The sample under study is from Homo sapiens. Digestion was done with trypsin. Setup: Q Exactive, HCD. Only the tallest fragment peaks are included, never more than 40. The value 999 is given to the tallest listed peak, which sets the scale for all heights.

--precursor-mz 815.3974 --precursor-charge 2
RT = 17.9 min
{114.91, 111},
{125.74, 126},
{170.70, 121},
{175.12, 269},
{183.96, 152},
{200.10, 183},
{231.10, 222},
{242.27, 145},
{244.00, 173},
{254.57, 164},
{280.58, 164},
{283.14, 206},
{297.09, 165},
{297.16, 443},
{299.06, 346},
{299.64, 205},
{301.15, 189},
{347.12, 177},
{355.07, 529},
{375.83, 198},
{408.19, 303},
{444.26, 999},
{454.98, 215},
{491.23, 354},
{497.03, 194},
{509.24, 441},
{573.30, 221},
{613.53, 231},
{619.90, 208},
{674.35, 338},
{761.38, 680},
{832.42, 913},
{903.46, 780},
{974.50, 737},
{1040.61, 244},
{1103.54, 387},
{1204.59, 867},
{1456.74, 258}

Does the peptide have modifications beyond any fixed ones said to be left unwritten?
No, nothing to report.

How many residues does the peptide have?
It has 16 residues.

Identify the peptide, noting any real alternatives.
EPAQTEAAASTEPATR
Probability correct: 99%

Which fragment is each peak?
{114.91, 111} unknown,
{125.74, 126} unknown,
{170.70, 121} unknown,
{175.12, 269} y1,
{183.96, 152} unknown,
{200.10, 183} internal-AQ,
{231.10, 222} internal-TE,
{242.27, 145} unknown,
{244.00, 173} unknown,
{254.57, 164} unknown,
{280.58, 164} unknown,
{283.14, 206} internal-AQT-H2O,
{297.09, 165} unknown,
{297.16, 443} internal-PAQ,
{299.06, 346} unknown,
{299.64, 205} unknown,
{301.15, 189} internal-AQT,
{347.12, 177} unknown,
{355.07, 529} unknown,
{375.83, 198} unknown,
{408.19, 303} b4-H2O,
{444.26, 999} y4,
{454.98, 215} unknown,
{491.23, 354} unknown,
{497.03, 194} unknown,
{509.24, 441} b5-H2O,
{573.30, 221} y5,
{613.53, 231} unknown,
{619.90, 208} unknown,
{674.35, 338} y6,
{761.38, 680} y7,
{832.42, 913} y8,
{903.46, 780} y9,
{974.50, 737} y10,
{1040.61, 244} unknown,
{1103.54, 387} y11,
{1204.59, 867} y12,
{1456.74, 258} unknown

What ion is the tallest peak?
Ion y4 is the peak at m/z 444.26: the last 4 residues (PATR), charge 1+.

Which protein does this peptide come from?
ATP-dependent RNA helicase DDX51 (DDX51, Q8N8A6), residues 50 to 65.